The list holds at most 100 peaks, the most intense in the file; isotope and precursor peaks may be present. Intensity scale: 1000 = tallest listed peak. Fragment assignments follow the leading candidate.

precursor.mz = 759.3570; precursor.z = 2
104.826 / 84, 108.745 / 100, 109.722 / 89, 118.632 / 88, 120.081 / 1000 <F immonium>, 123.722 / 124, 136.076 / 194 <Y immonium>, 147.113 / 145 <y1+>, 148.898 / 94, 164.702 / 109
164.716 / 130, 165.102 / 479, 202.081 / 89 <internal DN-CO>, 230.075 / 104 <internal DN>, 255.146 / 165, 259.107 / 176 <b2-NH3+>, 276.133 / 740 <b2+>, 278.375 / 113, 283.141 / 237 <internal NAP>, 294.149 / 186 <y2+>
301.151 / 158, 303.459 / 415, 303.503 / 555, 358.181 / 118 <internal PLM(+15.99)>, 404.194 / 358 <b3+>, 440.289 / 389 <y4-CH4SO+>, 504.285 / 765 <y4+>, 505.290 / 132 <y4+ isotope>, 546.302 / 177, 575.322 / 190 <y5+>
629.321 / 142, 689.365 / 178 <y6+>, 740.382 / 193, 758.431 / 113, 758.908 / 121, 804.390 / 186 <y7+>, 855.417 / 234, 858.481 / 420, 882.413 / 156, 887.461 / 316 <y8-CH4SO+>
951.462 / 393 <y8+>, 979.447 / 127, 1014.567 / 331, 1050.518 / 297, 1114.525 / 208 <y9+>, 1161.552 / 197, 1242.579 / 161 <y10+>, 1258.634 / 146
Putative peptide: FQQYFDNAPLM(+15.99)K - near certain
Chemical formula: C70H100N16O20S
Precursor mass error: -1.7 ppm
Matched intensity: 54%
Cleavages seen: 9 of 11
From protein: ATP-dependent RNA helicase DHX15 homolog (Dhx15, Q7K3M5)
Neutral mass: 1516.699 Da

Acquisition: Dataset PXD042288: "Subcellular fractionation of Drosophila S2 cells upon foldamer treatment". Taxon: Drosophila melanogaster. Recorded for this sample: material: cultured cells; medium: Schneider's Drosophila medium; time: 48 h. Digestion of the proteins employed trypsin. Mass spectrometer: Q Exactive HF. Fragmentation method: HCD.